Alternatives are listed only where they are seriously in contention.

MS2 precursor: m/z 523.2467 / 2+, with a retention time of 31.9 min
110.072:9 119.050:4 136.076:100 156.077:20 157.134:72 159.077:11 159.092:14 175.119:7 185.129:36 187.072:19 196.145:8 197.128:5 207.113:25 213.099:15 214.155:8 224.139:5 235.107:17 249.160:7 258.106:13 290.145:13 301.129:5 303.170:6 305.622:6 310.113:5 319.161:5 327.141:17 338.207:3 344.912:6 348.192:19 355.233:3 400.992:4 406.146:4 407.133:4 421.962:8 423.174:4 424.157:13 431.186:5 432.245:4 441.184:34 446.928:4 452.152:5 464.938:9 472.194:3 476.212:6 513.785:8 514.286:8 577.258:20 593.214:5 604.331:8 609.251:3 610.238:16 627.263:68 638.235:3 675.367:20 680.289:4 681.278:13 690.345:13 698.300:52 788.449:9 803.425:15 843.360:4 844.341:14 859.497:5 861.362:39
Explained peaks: y1 156.077; y2 213.099; y3 327.141; y4 441.184; y5 627.263; y6 698.300; y7 861.362; y7++ 431.186; b2 185.129; b3 348.192; y3-NH3 310.113; y4-H2O 423.174; y4-NH3 424.157; y5-NH3 610.238; y5-NH3++ 305.622; y6-NH3 681.278; y7-NH3 844.341; a2 157.134; int YA-CO 207.113; int YA 235.107; int WN 301.129; int WNNG 472.194; imm H 110.072; imm Y 136.076; imm W 159.092
Candidate sequences:
1) ALYAWNNGH - confident, 99%
Mods: none
Molecular formula: C48H64N14O13
Calculated monoisotopic mass: 1044.4777 Da
Mass error: +1.1 ppm
Matched intensity: 68%
Cleavages seen: 7 of 8

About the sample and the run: Species sampled: Homo sapiens. Fragmentation used: HCD.